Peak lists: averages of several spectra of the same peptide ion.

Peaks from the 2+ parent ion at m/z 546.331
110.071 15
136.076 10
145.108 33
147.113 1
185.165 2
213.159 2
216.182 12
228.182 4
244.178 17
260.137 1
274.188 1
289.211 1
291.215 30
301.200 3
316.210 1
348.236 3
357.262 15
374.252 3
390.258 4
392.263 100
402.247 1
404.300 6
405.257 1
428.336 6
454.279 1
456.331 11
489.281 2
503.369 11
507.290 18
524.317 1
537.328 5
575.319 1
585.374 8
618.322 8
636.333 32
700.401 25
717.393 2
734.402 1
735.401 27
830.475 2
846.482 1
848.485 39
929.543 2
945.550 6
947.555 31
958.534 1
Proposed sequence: (+144.10)-VLVEDTK(+144.10)
Certainty: 99%
Modified residues: an iTRAQ 4-plex tag on the N-terminus and an iTRAQ 4-plex tag on K7
Chemical formula: C43[13C]6H86N10[15N]2O15
Theoretical neutral mass: 1090.6478 Da
Backbone bonds with an ion: 6 of 6
Ions assigned: 291.215 [y1] | 392.263 [y2] | 507.290 [y3] | 636.333 [y4] | 735.401 [y5] | 848.485 [y6] | 244.178 [b1] | 357.262 [b2] | 456.331 [b3] | 585.374 [b4] | 700.401 [b5] | 274.188 [y1-NH3] | 374.252 [y2-H2O] | 489.281 [y3-H2O] | 618.322 [y4-H2O] | 717.393 [y5-H2O] | 830.475 [y6-H2O] | 216.182 [a1] | 428.336 [a3] | 537.328 [precursor-H2O++] | 185.165 [internal LV-CO] | 213.159 [internal LV] | 145.108 [cleaved tag]

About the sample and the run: Sampled organism(s): Plasmodium falciparum. Ion dissociation was performed by HCD.